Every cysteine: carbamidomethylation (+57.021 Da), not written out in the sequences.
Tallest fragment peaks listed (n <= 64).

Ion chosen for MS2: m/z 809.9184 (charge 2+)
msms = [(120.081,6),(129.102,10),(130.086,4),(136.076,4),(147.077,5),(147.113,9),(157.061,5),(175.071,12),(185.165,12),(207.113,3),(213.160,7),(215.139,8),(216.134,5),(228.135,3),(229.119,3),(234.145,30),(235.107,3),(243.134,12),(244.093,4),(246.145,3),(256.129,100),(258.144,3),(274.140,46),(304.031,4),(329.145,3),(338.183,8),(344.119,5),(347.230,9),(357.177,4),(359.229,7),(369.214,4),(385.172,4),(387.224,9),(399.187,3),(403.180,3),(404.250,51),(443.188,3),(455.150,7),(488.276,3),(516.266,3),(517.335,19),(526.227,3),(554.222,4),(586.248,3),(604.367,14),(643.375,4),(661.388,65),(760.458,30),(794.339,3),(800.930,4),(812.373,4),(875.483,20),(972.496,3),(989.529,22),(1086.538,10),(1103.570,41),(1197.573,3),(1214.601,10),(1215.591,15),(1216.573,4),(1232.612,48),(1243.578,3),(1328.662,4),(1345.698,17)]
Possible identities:
  SSVIENNDVGSIGLSK 99%
PTMs: none; Calculated monoisotopic mass: 1617.8210 Da; Share of listed intensity explained: 90%; Bonds covered: 14 of 15; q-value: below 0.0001; From protein: Cell division protein FtsA (ftsA, A0ABN0B8A8); Residues: 401-416; Organism: Helicobacter cinaedi
Peak identities: y1-18 (129.10) | y1-17 (130.09) | a2 (147.08) | y1 (147.11) | b2-18 (157.06) | b2 (175.07) | int(VI-28) (185.17) | int(VI) (213.16) | int(IE-28) (215.14) | y2-18 (216.13) | y2 (234.15) | int(IE) (243.13) | int(EN) (244.09) | a3 (246.15) | b3-18 (256.13) | int(GSI) (258.14) | b3 (274.14) | int(NDV) (329.15) | int(NND) (344.12) | y3 (347.23) | int(IEN) (357.18) | a4 (359.23) | b4-18 (369.21) | b4 (387.22) | y4 (404.25) | int(NNDV) (443.19) | b5 (516.27) | y5 (517.34) | y6 (604.37) | y7-18 (643.38) | y7 (661.39) | y8 (760.46) | y9 (875.48) | y10-17 (972.50) | y10 (989.53) | y11-17 (1086.54) | y11 (1103.57) | b12-18 (1197.57) | y12-18 (1214.60) | b12 (1215.59) | y12 (1232.61) | y13-17 (1328.66) | y13 (1345.70)

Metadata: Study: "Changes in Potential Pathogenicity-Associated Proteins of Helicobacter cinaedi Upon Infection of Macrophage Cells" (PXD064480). organism=Helicobacter cinaedi CCUG 18818 = ATCC BAA-847. Sample details: strain: ATCC BAA-847. The peptides result from digestion with trypsin. MS used: Q Exactive HF.